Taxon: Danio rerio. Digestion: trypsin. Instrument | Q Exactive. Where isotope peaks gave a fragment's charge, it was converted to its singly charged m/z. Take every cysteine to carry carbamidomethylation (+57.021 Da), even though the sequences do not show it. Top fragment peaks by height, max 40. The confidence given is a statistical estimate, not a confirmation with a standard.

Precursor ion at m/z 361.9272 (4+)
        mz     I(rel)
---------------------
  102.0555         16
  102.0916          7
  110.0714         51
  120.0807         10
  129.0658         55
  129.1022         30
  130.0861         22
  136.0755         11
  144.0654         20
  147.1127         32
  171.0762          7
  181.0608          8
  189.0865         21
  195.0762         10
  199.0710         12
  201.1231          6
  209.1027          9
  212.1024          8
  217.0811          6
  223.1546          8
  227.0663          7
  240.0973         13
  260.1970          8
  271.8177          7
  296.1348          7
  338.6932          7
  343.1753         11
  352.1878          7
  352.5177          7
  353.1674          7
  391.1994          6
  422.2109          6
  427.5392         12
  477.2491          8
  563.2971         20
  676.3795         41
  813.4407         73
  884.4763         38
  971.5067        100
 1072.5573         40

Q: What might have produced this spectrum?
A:
* EQDTSAHLERMK (prob. 0.99)

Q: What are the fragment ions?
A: 102.0555 [a_1], 110.0714 [imm(H)], 129.1022 [y_1-H2O], 130.0861 [y_1-NH3], 147.1127 [y_1], 171.0762 [internal TS-H2O], 189.0865 [internal TS], 199.0710 [internal DT-H2O], 209.1027 [internal AH], 217.0811 [internal DT], 240.0973 [b_2-H2O], 271.8177 [y_6^3+], 296.1348 [internal SAH], 338.6932 [y_5^2+], 477.2491 [y_8-H2O^2+], 563.2971 [y_4], 676.3795 [y_5], 813.4407 [y_6], 884.4763 [y_7], 971.5067 [y_8], 1072.5573 [y_9]

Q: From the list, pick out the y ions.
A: y1, y4, y5, y6, y7, y8 and y9.

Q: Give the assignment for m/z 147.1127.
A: The ion y_1 gives the peak at m/z 147.1127; it corresponds to the last residue (K), charge 1+.

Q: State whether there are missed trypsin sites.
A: 1, on the C-terminal side of R10.

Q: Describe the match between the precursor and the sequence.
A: From the calculated m/z, 361.9267, an error of +1.4 ppm follows.